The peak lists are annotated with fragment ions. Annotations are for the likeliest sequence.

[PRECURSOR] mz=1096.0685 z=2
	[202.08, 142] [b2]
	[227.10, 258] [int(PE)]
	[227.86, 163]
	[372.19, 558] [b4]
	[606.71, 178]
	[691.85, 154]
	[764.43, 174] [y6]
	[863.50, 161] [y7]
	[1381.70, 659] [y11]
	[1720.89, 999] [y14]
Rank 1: NSIGVPELPEYEVFQQTLK (confidence 0.90)
Modifications: none; Elemental formula: C100H155N23O32; Mass error: +0.7 ppm; Explained intensity: 86%; Backbone bonds with an ion: 6 of 18; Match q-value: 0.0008; Measured neutral mass: 2190.122 Da; Specificity: one end was not made by the enzyme

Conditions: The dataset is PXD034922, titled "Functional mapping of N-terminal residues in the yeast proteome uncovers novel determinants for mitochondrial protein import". Sample origin: Saccharomyces cerevisiae. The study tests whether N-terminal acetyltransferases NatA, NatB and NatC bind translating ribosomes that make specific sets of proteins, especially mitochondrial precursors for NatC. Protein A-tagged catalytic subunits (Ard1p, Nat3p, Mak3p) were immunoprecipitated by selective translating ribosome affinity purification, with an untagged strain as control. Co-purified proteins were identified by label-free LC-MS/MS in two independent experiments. Sample details: strain: BY4741; material: cells; genotype: MAK3-protein A tagged; treatment: bait Mak3p (NatC); extract: IgG affinity purification of translating ribosomes (sel-TRAP). The peptides come from proteins digested with trypsin. The fragmentation method was HCD, and the measurements were made on Q Exactive.